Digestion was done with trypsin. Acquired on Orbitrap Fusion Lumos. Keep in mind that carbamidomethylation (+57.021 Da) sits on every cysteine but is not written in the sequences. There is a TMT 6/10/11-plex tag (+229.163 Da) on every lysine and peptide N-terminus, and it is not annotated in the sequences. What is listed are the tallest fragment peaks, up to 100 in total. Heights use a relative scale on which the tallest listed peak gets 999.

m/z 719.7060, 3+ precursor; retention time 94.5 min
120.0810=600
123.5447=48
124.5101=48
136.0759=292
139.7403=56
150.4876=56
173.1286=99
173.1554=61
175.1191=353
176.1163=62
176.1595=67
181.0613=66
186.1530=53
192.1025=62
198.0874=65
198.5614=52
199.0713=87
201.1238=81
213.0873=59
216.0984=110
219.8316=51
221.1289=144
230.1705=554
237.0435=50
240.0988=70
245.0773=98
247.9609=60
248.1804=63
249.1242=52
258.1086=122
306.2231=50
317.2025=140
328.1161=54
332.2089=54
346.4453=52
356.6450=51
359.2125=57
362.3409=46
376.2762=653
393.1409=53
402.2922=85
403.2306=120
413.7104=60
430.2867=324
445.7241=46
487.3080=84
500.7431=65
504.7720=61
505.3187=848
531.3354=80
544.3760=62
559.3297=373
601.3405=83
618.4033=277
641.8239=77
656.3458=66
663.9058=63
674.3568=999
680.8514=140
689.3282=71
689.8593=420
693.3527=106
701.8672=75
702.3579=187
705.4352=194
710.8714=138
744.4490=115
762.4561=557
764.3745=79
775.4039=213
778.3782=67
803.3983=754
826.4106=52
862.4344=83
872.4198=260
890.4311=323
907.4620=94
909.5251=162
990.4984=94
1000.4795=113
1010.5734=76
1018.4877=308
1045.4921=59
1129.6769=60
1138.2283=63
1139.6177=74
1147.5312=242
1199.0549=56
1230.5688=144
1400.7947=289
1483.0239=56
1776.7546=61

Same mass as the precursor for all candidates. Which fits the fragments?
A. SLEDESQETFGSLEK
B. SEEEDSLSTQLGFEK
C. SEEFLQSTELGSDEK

A: SLEDESQETFGSLEK. b and y ions that find a matching peak: 16 for A, 3 for B and 3 for C.

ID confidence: 99%
Assigned peaks: 120.0810 = imm F, 173.1286 = internal SL-CO, 198.0874 = internal SQ-H2O, 201.1238 = internal SL, 216.0984 = internal SQ, 221.1289 = internal TF-CO, 230.1705 = cleaved tag, 240.0988 = internal QE-H2O, 245.0773 = internal ED, 249.1242 = internal TF, 258.1086 = internal QE, 317.2025 = b1, 376.2762 = y1, 402.2922 = a2, 430.2867 = b2, 487.3080 = y2-H2O, 505.3187 = y2, 531.3354 = a3, 559.3297 = b3, 618.4033 = y3, 656.3458 = b4-H2O, 674.3568 = b4, 705.4352 = y4, 744.4490 = y5-H2O, 762.4561 = y5, 775.4039 = a5, 803.3983 = b5, 862.4344 = a6, 872.4198 = b6-H2O, 890.4311 = b6, 909.5251 = y6, 990.4984 = a7, 1000.4795 = b7-H2O, 1010.5734 = y7, 1018.4877 = b7, 1139.6177 = y8, 1147.5312 = b8, 1230.5688 = b9-H2O